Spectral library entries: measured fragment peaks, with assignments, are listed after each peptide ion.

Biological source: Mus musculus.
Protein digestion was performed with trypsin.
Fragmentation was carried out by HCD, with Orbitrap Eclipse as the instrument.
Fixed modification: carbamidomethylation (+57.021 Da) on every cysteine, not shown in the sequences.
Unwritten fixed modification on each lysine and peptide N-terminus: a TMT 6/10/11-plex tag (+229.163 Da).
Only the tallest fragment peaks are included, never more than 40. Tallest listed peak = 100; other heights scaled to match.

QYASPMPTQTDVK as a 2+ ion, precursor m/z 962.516
(230.170, 100) intact tag
(358.229, 56) b(1)
(521.292, 35) b(2)
(376.275, 34) y(1)
(475.344, 29) y(2)
(330.234, 28) a(1)
(592.329, 27) b(3)
(679.361, 20) b(4)
(493.297, 16) a(2)
(660.410, 13)
(1017.576, 12) y(7)
(188.159, 11)
(661.350, 9) b(4)-18
(651.366, 9) a(4)
(176.159, 9)
(247.196, 8)
(543.240, 8) int PTQTD
(564.334, 8) a(3)
(181.575, 8)
(919.527, 8)
(907.453, 7) b(6)
(173.149, 6)
(186.153, 6)
(590.371, 6) y(3)
(691.418, 6) y(4)
(659.407, 5)
(309.155, 5) int PTQ-18
(175.119, 5)
(175.086, 5)
(248.181, 4)
(229.100, 4) int PM
(879.458, 4) a(6)
(327.166, 4) int PTQ
(175.156, 4)
(201.105, 4) int PM-28
(285.119, 4)
(945.507, 4)
(402.255, 4)
(110.071, 3)
(331.217, 3)
Conf.: very strong